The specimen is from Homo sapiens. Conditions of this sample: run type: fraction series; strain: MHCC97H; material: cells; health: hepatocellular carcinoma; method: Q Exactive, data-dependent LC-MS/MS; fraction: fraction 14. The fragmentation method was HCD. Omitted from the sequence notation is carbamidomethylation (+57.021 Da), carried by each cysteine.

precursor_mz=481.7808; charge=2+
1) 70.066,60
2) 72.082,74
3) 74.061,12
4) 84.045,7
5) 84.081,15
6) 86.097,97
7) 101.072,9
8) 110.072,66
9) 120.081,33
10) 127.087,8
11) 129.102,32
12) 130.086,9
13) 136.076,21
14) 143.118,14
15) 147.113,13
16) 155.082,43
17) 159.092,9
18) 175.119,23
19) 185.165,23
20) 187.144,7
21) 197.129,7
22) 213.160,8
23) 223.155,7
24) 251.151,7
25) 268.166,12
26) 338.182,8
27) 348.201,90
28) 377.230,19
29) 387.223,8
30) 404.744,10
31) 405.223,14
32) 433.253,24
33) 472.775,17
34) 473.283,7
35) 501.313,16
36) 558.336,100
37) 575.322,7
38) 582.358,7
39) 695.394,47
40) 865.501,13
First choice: PGLHGGIVGR
Reliability: almost certain
Mass error: +1.3 ppm
Bond coverage: 6 of 9
Protein's organism: Homo sapiens
Peak labels: imm(P) (70.066) | imm(V) (72.082) | imm(L/I) (86.097) | imm(H) (110.072) | a2 (127.087) | b2 (155.082) | y1 (175.119) | int(IV-CO) (185.165) | int(IV) (213.160) | int(LH-CO) (223.155) | int(LH) (251.151) | b3 (268.166) | y7^2+ (348.201) | a4 (377.230) | y8^2+ (404.744) | b4 (405.223) | y9^2+ (433.253) | precursor-H2O^2+ (472.775) | y5 (501.313) | y6 (558.336) | y7 (695.394) | y9 (865.501)